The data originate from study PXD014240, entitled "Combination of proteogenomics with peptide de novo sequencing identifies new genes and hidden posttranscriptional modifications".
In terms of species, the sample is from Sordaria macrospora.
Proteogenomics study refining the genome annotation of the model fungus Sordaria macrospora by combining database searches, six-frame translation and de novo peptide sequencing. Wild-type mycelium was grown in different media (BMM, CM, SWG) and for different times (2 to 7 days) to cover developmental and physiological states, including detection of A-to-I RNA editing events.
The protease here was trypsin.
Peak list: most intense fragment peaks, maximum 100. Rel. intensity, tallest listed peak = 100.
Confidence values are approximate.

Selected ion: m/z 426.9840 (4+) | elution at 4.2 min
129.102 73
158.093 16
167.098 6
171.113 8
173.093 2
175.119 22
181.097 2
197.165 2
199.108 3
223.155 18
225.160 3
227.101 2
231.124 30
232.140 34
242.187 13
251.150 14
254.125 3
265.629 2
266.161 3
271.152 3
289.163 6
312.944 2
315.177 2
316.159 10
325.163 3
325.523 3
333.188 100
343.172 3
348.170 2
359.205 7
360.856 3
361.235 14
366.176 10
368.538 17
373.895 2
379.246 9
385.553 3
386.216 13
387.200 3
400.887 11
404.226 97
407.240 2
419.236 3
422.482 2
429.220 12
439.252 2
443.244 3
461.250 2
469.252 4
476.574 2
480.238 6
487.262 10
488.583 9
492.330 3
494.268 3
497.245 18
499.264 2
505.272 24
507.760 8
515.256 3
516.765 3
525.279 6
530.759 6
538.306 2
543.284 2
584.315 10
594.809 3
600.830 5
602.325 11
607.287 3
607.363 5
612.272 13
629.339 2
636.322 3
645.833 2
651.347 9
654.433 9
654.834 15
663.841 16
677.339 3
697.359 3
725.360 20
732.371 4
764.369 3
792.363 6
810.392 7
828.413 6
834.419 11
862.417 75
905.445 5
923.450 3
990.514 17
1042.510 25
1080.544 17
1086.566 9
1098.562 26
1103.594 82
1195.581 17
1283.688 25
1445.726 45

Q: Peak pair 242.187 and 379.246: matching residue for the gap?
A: The separation is 137.059, consistent with histidine (H) at residue mass 137.059.

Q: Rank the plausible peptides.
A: IKHIDNRPEPTATGR (99%)

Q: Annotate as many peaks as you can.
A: [(158.093, "y1-NH3+"), (167.098, "y3++"), (171.113, "int PT-CO"), (173.093, "int TA"), (175.119, "y1+"), (181.097, "int PT-H2O"), (199.108, "int PT"), (223.155, "int HI-CO"), (225.160, "b2-NH3+"), (227.101, "int PE"), (232.140, "y2+"), (242.187, "b2+"), (251.150, "int HI"), (266.161, "int KH"), (271.152, "int NR"), (315.177, "y3-H2O+"), (316.159, "y3-NH3+"), (325.523, "b8+++"), (333.188, "y3+"), (361.235, "b3-H2O+"), (366.176, "int HID"), (368.538, "b9+++"), (379.246, "b3+"), (386.216, "y4-H2O+"), (387.200, "y4-NH3+"), (400.887, "b10+++"), (404.226, "y4+"), (422.482, "precursor-H2O++++"), (439.252, "b7++"), (487.262, "y5-H2O+"), (488.583, "y13+++"), (492.330, "b4+"), (497.245, "int NRPE"), (499.264, "int IDNR"), (505.272, "y5+"), (584.315, "y6-H2O+"), (600.830, "b10++"), (602.325, "y6+"), (651.347, "b11++"), (654.834, "y12-H2O++"), (663.841, "y12++"), (732.371, "y13++"), (828.413, "y8+"), (1080.544, "y10-H2O+"), (1086.566, "b9-NH3+"), (1098.562, "y10+"), (1103.594, "b9+"), (1195.581, "y11-H2O+"), (1283.688, "b11-H2O+"), (1445.726, "y13-H2O+")]

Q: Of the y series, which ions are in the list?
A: y1, y2, y3, y4, y5, y6, y8, y10, y12 and y13.